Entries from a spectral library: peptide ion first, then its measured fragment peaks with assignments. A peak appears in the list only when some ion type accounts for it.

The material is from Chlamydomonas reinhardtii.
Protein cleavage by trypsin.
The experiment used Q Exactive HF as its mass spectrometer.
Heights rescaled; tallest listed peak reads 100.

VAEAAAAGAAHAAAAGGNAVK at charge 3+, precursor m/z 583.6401
129.102 [14] y_1-H2O; 143.118 [15] a_2; 147.113 [8] y_1; 171.113 [20] b_2
201.087 [13] int AE; 272.125 [18] int AEA; 300.157 [8] b_3; 545.304 [13] y_6
616.342 [20] y_7; 687.366 [27] y_8; 758.413 [82] y_9; 825.420 [19] y_20++
829.456 [100] y_10; 966.510 [34] y_11; 1037.540 [36] y_12; 1165.592 [65] y_14
1236.634 [34] y_15; 1307.691 [72] y_16; 1378.713 [34] y_17; 1449.749 [34] y_18
Match probability: 99%